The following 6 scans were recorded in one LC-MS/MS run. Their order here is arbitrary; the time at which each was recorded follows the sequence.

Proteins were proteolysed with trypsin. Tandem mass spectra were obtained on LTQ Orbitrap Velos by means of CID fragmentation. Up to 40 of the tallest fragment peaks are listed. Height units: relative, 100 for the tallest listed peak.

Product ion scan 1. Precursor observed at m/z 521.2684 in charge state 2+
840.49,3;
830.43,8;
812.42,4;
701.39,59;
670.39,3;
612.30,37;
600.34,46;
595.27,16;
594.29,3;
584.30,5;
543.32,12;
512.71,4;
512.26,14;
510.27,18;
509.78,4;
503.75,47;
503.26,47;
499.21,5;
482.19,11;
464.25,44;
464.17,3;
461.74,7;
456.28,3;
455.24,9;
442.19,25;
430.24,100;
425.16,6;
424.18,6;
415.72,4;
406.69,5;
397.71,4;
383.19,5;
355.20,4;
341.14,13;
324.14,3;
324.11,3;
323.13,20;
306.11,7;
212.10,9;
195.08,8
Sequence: NPQ(+0.98)TGLPTGR
Confidence: 99%
Other possibilities: nothing close
Peaks accounted for:
840.49,3 <unknown>;
830.43,8 <y8>;
812.42,4 <y8-H2O>;
701.39,59 <y7>;
670.39,3 <unknown>;
612.30,37 <b6>;
600.34,46 <y6>;
595.27,16 <b6-NH3>;
594.29,3 <b6-H2O>;
584.30,5 <a6>;
543.32,12 <y5>;
512.71,4 <unknown>;
512.26,14 <parent-H2O++>;
510.27,18 <unknown>;
509.78,4 <unknown>;
503.75,47 <unknown>;
503.26,47 <unknown>;
499.21,5 <b5>;
482.19,11 <b5-NH3>;
464.25,44 <y9++>;
464.17,3 <unknown>;
461.74,7 <unknown>;
456.28,3 <unknown>;
455.24,9 <y9-H2O++>;
442.19,25 <b4>;
430.24,100 <y4>;
425.16,6 <b4-NH3>;
424.18,6 <b4-H2O>;
415.72,4 <y8++>;
406.69,5 <unknown>;
397.71,4 <unknown>;
383.19,5 <unknown>;
355.20,4 <unknown>;
341.14,13 <b3>;
324.14,3 <unknown>;
324.11,3 <unknown>;
323.13,20 <b3-H2O>;
306.11,7 <unknown>;
212.10,9 <b2>;
195.08,8 <b2-NH3>
Recorded at 38.1 min

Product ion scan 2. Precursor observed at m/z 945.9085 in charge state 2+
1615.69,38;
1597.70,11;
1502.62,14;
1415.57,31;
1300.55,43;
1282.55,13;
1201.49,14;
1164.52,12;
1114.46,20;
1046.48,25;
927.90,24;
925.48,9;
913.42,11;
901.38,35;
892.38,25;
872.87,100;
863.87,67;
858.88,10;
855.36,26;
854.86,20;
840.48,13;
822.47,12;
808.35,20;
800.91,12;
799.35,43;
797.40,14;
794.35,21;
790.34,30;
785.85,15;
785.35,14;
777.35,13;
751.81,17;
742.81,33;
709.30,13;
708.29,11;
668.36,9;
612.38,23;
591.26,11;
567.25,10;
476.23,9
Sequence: YGTGSNFSHYSVDSIEGA
Confidence: 99%
Other possibilities: nothing close
Peaks accounted for:
1615.69,38 <b15>;
1597.70,11 <b15-H2O>;
1502.62,14 <b14>;
1415.57,31 <b13>;
1300.55,43 <b12>;
1282.55,13 <b12-H2O>;
1201.49,14 <b11>;
1164.52,12 <y11>;
1114.46,20 <b10>;
1046.48,25 <unknown>;
927.90,24 <unknown>;
925.48,9 <unknown>;
913.42,11 <unknown>;
901.38,35 <b17++>;
892.38,25 <b17-H2O++>;
872.87,100 <b16++>;
863.87,67 <b16-H2O++>;
858.88,10 <unknown>;
855.36,26 <y17-H2O++>;
854.86,20 <unknown>;
840.48,13 <unknown>;
822.47,12 <unknown>;
808.35,20 <b15++>;
800.91,12 <unknown>;
799.35,43 <b15-H2O++>;
797.40,14 <unknown>;
794.35,21 <unknown>;
790.34,30 <unknown>;
785.85,15 <y15++ iso1>;
785.35,14 <y15++>;
777.35,13 <y8>;
751.81,17 <b14++>;
742.81,33 <b14-H2O++>;
709.30,13 <b7-H2O>;
708.29,11 <b13++>;
668.36,9 <unknown>;
612.38,23 <unknown>;
591.26,11 <y6>;
567.25,10 <unknown>;
476.23,9 <y5>
Recorded at 64.3 min

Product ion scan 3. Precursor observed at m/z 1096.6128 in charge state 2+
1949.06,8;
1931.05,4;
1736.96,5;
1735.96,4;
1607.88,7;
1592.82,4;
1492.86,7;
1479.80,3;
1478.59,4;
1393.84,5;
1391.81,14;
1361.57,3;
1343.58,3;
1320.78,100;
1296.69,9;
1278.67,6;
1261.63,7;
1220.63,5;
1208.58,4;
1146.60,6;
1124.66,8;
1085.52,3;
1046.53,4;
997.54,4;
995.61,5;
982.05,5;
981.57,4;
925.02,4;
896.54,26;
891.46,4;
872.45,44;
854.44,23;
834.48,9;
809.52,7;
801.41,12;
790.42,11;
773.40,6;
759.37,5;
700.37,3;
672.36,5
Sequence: MVLLGADTAPVQ(+0.98)VSPLQ(+0.98)LIPK
Confidence: 99%
Other possibilities: nothing close
Peaks accounted for:
1949.06,8 <b19>;
1931.05,4 <b19-H2O>;
1736.96,5 <y17 iso1>;
1735.96,4 <y17>;
1607.88,7 <y15>;
1592.82,4 <unknown>;
1492.86,7 <y14>;
1479.80,3 <unknown>;
1478.59,4 <unknown>;
1393.84,5 <unknown>;
1391.81,14 <y13>;
1361.57,3 <unknown>;
1343.58,3 <unknown>;
1320.78,100 <y12>;
1296.69,9 <b13>;
1278.67,6 <b13-H2O>;
1261.63,7 <unknown>;
1220.63,5 <unknown>;
1208.58,4 <unknown>;
1146.60,6 <unknown>;
1124.66,8 <y10>;
1085.52,3 <unknown>;
1046.53,4 <unknown>;
997.54,4 <unknown>;
995.61,5 <y9>;
982.05,5 <unknown>;
981.57,4 <y19++>;
925.02,4 <y18++>;
896.54,26 <y8>;
891.46,4 <unknown>;
872.45,44 <b9>;
854.44,23 <b9-H2O>;
834.48,9 <unknown>;
809.52,7 <y7>;
801.41,12 <b8>;
790.42,11 <unknown>;
773.40,6 <unknown>;
759.37,5 <unknown>;
700.37,3 <b7>;
672.36,5 <unknown>
Recorded at 102.3 min

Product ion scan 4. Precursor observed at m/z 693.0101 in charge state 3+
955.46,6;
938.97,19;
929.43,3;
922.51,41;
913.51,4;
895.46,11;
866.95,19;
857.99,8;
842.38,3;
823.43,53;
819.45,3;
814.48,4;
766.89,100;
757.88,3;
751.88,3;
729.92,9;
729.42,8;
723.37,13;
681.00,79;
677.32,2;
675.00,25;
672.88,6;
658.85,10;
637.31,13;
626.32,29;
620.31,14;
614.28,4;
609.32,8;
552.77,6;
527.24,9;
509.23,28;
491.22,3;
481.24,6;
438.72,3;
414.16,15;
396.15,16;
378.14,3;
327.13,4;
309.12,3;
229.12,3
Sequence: EASGSISQ(+0.98)VIDLMDRLEGR
Confidence: 99%
Other possibilities: nothing close
Peaks accounted for:
955.46,6 <b10-H2O>;
938.97,19 <y17++>;
929.43,3 <unknown>;
922.51,41 <unknown>;
913.51,4 <unknown>;
895.46,11 <y16++>;
866.95,19 <y15++>;
857.99,8 <unknown>;
842.38,3 <unknown>;
823.43,53 <y14++>;
819.45,3 <unknown>;
814.48,4 <unknown>;
766.89,100 <y13++>;
757.88,3 <y13-H2O++>;
751.88,3 <unknown>;
729.92,9 <unknown>;
729.42,8 <unknown>;
723.37,13 <y12++>;
681.00,79 <unknown>;
677.32,2 <unknown>;
675.00,25 <unknown>;
672.88,6 <unknown>;
658.85,10 <y11++>;
637.31,13 <unknown>;
626.32,29 <y17+++>;
620.31,14 <unknown>;
614.28,4 <b7-H2O>;
609.32,8 <y10++>;
552.77,6 <y9++>;
527.24,9 <b6-H2O>;
509.23,28 <unknown>;
491.22,3 <unknown>;
481.24,6 <unknown>;
438.72,3 <y7++>;
414.16,15 <b5-H2O>;
396.15,16 <unknown>;
378.14,3 <unknown>;
327.13,4 <b4-H2O>;
309.12,3 <unknown>;
229.12,3 <internal Q(+0.98)V>
Recorded at 103.9 min

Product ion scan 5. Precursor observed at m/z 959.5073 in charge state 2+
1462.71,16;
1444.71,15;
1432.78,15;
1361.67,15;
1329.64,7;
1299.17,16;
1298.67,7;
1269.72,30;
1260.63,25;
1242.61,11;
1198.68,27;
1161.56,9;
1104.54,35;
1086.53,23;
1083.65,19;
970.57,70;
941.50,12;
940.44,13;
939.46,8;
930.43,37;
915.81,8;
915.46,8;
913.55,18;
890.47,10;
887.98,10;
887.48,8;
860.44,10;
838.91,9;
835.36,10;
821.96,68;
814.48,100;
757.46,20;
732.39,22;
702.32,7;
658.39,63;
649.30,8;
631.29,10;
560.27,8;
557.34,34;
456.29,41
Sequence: GSMPLYADIGVGVTTPLAR
Confidence: 99%
Other possibilities: nothing close
Peaks accounted for:
1462.71,16 <b15>;
1444.71,15 <b15-H2O>;
1432.78,15 <y14>;
1361.67,15 <b14>;
1329.64,7 <unknown>;
1299.17,16 <unknown>;
1298.67,7 <unknown>;
1269.72,30 <y13>;
1260.63,25 <b13>;
1242.61,11 <b13-H2O>;
1198.68,27 <y12>;
1161.56,9 <b12>;
1104.54,35 <b11>;
1086.53,23 <b11-H2O>;
1083.65,19 <y11>;
970.57,70 <y10>;
941.50,12 <unknown>;
940.44,13 <unknown>;
939.46,8 <unknown>;
930.43,37 <b9-H2O>;
915.81,8 <unknown>;
915.46,8 <unknown>;
913.55,18 <y9>;
890.47,10 <unknown>;
887.98,10 <unknown>;
887.48,8 <y17++>;
860.44,10 <unknown>;
838.91,9 <unknown>;
835.36,10 <b8>;
821.96,68 <y16++>;
814.48,100 <y8>;
757.46,20 <y7>;
732.39,22 <unknown>;
702.32,7 <b7-H2O>;
658.39,63 <y6>;
649.30,8 <b6>;
631.29,10 <b6-H2O>;
560.27,8 <internal PLYAD>;
557.34,34 <y5>;
456.29,41 <y4>
Recorded at 84.0 min

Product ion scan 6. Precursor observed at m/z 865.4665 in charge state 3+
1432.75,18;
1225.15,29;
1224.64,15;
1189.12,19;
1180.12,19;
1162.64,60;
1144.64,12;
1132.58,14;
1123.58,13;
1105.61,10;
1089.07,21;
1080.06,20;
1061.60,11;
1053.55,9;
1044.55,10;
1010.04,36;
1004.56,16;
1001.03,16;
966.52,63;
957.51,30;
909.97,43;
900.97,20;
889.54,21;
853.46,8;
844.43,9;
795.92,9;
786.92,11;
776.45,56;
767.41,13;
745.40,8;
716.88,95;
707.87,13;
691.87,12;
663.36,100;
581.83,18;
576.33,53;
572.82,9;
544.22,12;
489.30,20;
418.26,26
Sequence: ADIITVHTPLTPETTN(+0.98)LISSASIAK
Confidence: 99%
Other possibilities: nothing close
Peaks accounted for:
1432.75,18 <y14>;
1225.15,29 <b24++ iso1>;
1224.64,15 <b24++>;
1189.12,19 <b23++>;
1180.12,19 <b23-H2O++>;
1162.64,60 <b11>;
1144.64,12 <unknown>;
1132.58,14 <b22++>;
1123.58,13 <b22-H2O++>;
1105.61,10 <y11>;
1089.07,21 <b21++>;
1080.06,20 <b21-H2O++>;
1061.60,11 <b10>;
1053.55,9 <b20++>;
1044.55,10 <b20-H2O++>;
1010.04,36 <b19++>;
1004.56,16 <y10>;
1001.03,16 <b19-H2O++>;
966.52,63 <b18++>;
957.51,30 <b18-H2O++>;
909.97,43 <b17++>;
900.97,20 <b17-H2O++>;
889.54,21 <y9>;
853.46,8 <unknown>;
844.43,9 <b16-H2O++>;
795.92,9 <b15++>;
786.92,11 <b15-H2O++>;
776.45,56 <y8>;
767.41,13 <y15++>;
745.40,8 <b14++>;
716.88,95 <y14++>;
707.87,13 <y14-H2O++>;
691.87,12 <unknown>;
663.36,100 <y7>;
581.83,18 <b11++>;
576.33,53 <y6>;
572.82,9 <b11-H2O++>;
544.22,12 <internal PETTN(+0.98)>;
489.30,20 <y5>;
418.26,26 <y4>
Recorded at 81.0 min